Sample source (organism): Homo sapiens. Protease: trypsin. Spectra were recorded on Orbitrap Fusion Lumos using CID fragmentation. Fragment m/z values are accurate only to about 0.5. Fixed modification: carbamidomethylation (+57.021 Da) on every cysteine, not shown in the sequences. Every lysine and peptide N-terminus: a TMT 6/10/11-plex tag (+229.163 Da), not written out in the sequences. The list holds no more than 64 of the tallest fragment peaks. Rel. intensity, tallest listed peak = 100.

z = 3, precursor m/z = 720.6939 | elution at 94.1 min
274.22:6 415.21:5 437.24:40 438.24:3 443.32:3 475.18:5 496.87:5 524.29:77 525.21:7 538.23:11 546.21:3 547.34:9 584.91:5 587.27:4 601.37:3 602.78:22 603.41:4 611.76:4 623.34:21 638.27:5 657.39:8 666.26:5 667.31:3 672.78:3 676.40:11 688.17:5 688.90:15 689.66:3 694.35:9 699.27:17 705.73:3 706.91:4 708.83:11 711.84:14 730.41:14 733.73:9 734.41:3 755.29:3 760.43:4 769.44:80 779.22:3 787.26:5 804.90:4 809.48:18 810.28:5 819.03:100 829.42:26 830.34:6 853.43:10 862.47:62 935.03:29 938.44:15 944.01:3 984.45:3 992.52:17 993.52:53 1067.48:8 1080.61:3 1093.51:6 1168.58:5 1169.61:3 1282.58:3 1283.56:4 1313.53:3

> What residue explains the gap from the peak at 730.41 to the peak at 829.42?
The match is valine (V): gap 99.01, residue mass 99.07.

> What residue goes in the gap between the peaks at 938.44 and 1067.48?
Here the gap is 129.04, a match for glutamate (E) with its residue mass of 129.04.

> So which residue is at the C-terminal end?
Arginine, R.

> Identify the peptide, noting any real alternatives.
GGVSAEVYTEEDAVSYVR
Estimated probability: 0.99

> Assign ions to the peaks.
y2+: 274.22
y3+: 437.24
y3+ M+1: 438.24
b3+: 443.32
y4+: 524.29
b9-H2O++: 538.23
b9++: 547.34
y10++: 584.91
b5+: 601.37
b10-H2O++: 602.78
b10++: 611.76
y5+: 623.34
y11++: 666.26
b11++ or y6-H2O+: 676.40
y6+: 694.35
b6+: 730.41
b12++: 733.73
b13-H2O++: 760.43
b13++: 769.44
y7+: 809.48
y7+ M+1: 810.28
b14++: 819.03
b7+: 829.42
b7+ M+1: 830.34
b15-H2O++: 853.43
b15++: 862.47
b16-H2O++: 935.03
y8+: 938.44
b16++: 944.01
b17-H2O++: 984.45
b8+: 992.52
b17++: 993.52
y9+: 1067.48
b9+: 1093.51
y10+: 1168.58
y10+ M+1: 1169.61

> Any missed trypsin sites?
None.

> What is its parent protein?
cAMP-dependent protein kinase type I-beta regulatory subunit (PRKAR1B, P31321), residues 98 to 115.